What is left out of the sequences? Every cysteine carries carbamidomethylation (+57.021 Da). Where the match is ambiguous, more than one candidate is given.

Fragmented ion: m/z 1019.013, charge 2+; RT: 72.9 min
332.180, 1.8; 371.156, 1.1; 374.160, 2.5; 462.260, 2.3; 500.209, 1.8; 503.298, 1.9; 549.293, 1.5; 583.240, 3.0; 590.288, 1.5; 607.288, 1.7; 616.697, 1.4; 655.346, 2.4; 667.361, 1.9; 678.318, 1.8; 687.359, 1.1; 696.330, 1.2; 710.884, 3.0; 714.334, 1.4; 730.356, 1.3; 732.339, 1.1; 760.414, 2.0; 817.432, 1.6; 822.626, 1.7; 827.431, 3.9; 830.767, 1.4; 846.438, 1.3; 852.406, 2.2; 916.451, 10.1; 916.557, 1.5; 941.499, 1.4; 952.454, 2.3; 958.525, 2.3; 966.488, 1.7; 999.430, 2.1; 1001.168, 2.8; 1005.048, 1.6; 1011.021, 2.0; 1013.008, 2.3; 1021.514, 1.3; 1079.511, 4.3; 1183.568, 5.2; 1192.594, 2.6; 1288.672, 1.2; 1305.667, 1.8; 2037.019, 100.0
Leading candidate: ETTWTIILYTEHSSVTR
Confidence in the match: good
Modifications: none
Chemical formula: C91H141N23O30
Monoisotopic mass: 2036.0215 Da
Cleavages seen: 7 of 16
Protein match: Complement component 6, duplicate 2 (LOC116034818, A0A8D0DE00)
Residues: 435-451
Observed mass: 2036.011 Da
Order not fixed by the main ion series: E1-W4, T5-I6, T10-H12, S14-R17
Peak labels: 462.260 y4, 500.209 b4-H2O, 549.293 y5, 714.334 b6-H2O, 760.414 y13++, 827.431 b7-H2O, 916.451 y8, 958.525 b8, 1079.511 y9, 1192.594 y10, 1288.672 y11-NH3, 1305.667 y11, 2037.019 precursor

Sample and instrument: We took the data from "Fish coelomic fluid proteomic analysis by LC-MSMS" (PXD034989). Peptides were generated by digestion with trypsin. Acquisition was done on timsTOF Pro.